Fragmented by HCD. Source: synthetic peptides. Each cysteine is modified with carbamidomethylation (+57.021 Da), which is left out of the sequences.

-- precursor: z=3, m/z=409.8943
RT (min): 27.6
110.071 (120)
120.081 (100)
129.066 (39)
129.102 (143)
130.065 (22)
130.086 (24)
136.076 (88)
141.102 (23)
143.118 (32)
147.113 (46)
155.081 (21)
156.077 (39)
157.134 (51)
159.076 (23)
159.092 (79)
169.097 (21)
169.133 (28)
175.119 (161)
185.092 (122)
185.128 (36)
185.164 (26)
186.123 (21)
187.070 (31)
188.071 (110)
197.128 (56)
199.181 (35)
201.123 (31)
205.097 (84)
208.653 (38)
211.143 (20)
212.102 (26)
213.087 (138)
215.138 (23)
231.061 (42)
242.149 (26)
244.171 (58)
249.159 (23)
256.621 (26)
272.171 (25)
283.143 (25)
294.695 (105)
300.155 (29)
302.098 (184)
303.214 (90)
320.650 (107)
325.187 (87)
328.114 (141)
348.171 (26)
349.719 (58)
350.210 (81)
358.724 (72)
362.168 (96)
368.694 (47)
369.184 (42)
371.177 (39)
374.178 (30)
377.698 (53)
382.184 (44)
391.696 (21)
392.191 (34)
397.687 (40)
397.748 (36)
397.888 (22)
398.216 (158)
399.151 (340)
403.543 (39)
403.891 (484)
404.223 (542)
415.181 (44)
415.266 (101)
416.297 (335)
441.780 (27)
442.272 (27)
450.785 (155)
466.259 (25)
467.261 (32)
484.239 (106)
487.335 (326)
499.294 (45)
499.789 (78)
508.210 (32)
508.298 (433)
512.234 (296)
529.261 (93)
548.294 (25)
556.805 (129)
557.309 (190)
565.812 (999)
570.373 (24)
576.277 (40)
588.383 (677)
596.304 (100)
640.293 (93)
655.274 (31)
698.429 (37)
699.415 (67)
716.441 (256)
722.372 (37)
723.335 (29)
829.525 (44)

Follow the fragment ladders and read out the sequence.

The precursor ion (m/z 409.8943, charge 3+) has a neutral mass of 1226.661 Da.

Starting from water plus a proton (19.018), the y series reads from the C-terminus:
y1 175.119: +156.101 = R
y2 303.214: +128.095 = K
y3 416.297: +113.083 = L/I
y4 487.335: +71.038 = A
y5 588.383: +101.048 = T
y6 716.441: +128.058 = Q
y7 829.525: +113.084 = L/I
MH+ minus the last y ion: 398.14 = an open gap

b ions read from the N-terminal end; the starting point is a proton (1.007):
b2 213.087: +212.080 = a gap that could be D + P
b3 328.114: +115.027 = D
b4 399.151: +71.037 = A
b5 512.234: +113.083 = L/I
b6 640.293: +128.059 = Q

Partial sequence: <gap 212.080>DALQTALKR. Each L may be isoleucine.

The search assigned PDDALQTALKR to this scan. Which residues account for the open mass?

- PD: calculated 212.080, observed 212.080
Whole peptide: calculated 1226.662 Da, measured 1226.661.

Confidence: 0.99
Assigned peaks: AL-28 internal 157.134; DA-28 internal 159.076; y1 175.119; a2 185.092; AL internal 185.128; DA internal 187.070; y3^2+ 208.653; b2 213.087; DD internal 231.061; LQ internal 242.149; y4^2+ 244.171; y5^2+ 294.695; DAL internal 300.155; DDA internal 302.098; y2 303.214; b3 328.114; y6-18^2+ 349.719; y6-17^2+ 350.210; y6^2+ 358.724; b4 399.151; prec-18^3+ 403.891; prec-17^3+ 404.223; DDAL internal 415.181; y7^2+ 415.266; y3 416.297; y8-18^2+ 441.780; y8-17^2+ 442.272; y8^2+ 450.785; a5 484.239; y4 487.335; y9-18^2+ 499.294; y9-17^2+ 499.789; y9^2+ 508.298; b5 512.234; y10-18^2+ 556.805; y10^2+ 565.812; y5-18 570.373; y5 588.383; b6 640.293; y6-18 698.429; y6-17 699.415; y6 716.441; b7-18 723.335; y7 829.525